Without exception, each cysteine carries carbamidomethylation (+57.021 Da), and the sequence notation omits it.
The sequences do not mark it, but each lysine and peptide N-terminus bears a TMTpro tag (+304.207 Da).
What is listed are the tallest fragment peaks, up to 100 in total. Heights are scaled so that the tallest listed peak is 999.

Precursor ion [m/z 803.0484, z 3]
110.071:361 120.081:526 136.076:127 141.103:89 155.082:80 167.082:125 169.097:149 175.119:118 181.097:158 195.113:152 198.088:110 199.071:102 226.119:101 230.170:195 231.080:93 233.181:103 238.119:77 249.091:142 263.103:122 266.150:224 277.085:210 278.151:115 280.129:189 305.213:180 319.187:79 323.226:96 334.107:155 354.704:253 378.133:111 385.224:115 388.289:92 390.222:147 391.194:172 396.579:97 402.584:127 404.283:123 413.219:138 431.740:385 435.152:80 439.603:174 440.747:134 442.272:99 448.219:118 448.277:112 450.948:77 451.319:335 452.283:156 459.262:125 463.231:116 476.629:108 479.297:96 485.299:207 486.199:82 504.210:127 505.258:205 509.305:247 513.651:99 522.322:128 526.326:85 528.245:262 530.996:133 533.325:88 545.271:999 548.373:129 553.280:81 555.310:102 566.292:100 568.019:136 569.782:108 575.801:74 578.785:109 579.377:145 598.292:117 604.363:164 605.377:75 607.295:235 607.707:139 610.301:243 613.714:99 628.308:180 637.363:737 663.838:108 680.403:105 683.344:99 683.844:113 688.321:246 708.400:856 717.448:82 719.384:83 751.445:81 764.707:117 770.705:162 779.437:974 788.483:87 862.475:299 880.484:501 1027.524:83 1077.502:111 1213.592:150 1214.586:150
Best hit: FGQAATM[Oxidation]EGIGAIGGT[Phospho]PPAFN, probability 99%
PTMs: oxidation on M7 and phosphorylation on T16 | Chemical formula: C97[13C]7H161N24[15N]2O35PS | Theoretical neutral mass: 2406.1252 Da | Error: -0.7 ppm | Share of listed intensity explained: 43% | Bonds covered: 11 of 20 | From protein: Non-POU domain-containing octamer-binding protein (NONO, Q15233) | Location: 435-455 | Organism: Homo sapiens | Measured neutral mass: 2406.123 Da
Ion assignments: 545.271 y5 | 779.437 b5 | 708.400 b4 | 637.363 b3 | 120.081 immonium F | 880.484 b6 | 862.475 b6-H2O | 528.245 y5-NH3 | 509.305 b2 | 266.150 PPA internal | 280.129 y2 | 628.308 y6-H3PO4 | 305.213 tag ion | 452.283 b1 | 334.107 M[Oxidation]EG internal | 1214.586 b9 13C | 1213.592 b9 | 413.219 PPAF internal | 263.103 y2-NH3 | 448.219 y4 | 378.133 TM[Oxidation]E internal | 680.403 a4 | 1027.524 b7 | 751.445 a5 | 435.152 TM[Oxidation]EG internal

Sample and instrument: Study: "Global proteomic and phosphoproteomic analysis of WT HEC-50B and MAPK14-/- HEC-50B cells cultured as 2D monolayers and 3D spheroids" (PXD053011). The sample was obtained from Homo sapiens. Sample details: strain: HEC-50B; material: cells; time: 12 days culture; extract: phosphopeptides (Fe-NTA enrichment); mixed conditions: wild type and MAPK14 knockout, 2D monolayer and 3D spheroid; fraction: 1. The enzyme used for digestion was trypsin. The instrument in this experiment was Orbitrap Exploris 480; ions were fragmented by HCD.